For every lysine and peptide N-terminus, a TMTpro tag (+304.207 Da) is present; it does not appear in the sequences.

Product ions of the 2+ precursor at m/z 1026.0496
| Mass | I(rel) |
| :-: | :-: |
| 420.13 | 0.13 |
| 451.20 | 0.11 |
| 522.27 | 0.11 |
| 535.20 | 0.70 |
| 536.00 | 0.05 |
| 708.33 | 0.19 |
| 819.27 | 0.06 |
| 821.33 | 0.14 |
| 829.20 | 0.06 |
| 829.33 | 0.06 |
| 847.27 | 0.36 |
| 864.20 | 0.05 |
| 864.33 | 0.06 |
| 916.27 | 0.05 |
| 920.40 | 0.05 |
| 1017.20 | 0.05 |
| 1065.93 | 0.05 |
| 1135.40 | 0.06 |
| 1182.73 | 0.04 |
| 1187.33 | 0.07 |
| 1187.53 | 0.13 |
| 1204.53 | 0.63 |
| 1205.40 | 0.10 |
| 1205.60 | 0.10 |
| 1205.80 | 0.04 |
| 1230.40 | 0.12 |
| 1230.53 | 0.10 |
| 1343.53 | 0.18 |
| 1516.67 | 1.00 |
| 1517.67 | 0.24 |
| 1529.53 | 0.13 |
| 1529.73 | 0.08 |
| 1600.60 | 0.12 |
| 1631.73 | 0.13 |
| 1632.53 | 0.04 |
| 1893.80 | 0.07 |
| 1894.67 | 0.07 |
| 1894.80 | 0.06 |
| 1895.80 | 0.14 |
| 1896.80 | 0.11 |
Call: DDPSQS(-h2o)TNVLGEAK (0.75); DDPS(-h2o)QSTNVLGEAK (0.05)
The site of the modification is ambiguous.
Protein: Immunoglobulin G-binding protein A (spa, P38507) | Residues: 131-144 | Species: Staphylococcus aureus | Measured neutral mass: 2050.085 Da
Annotation under the best match: b1 at 420.13, y1 at 451.20, y2 at 522.27, b2 at 535.20, b2 M+1 at 536.00, y4 at 708.33, a5 at 819.27, y5 at 821.33, b5-H2O at 829.20, b5 at 847.27, b6 at 916.27, y6 at 920.40, y8 at 1135.40, y9-NH3 at 1187.53, y9 at 1204.53, y9 M+1 at 1205.40, b9 at 1230.40, b10 at 1343.53, y12 at 1516.67, y12 M+1 at 1517.67, b12 at 1529.53, b13 at 1600.60, y13 at 1631.73

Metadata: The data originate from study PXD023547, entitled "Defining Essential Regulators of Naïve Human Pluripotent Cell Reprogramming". The analysed material came from Homo sapiens. Conditions of this sample: material: pluripotent stem cell chromatin; extract: anti-PCGF3+5 chromatin immunoprecipitation (RIME). Digestion: trypsin. MS/MS on Orbitrap Fusion Lumos, fragmentation by CID. Fragment masses are of low resolution, good to about 0.5 m/z.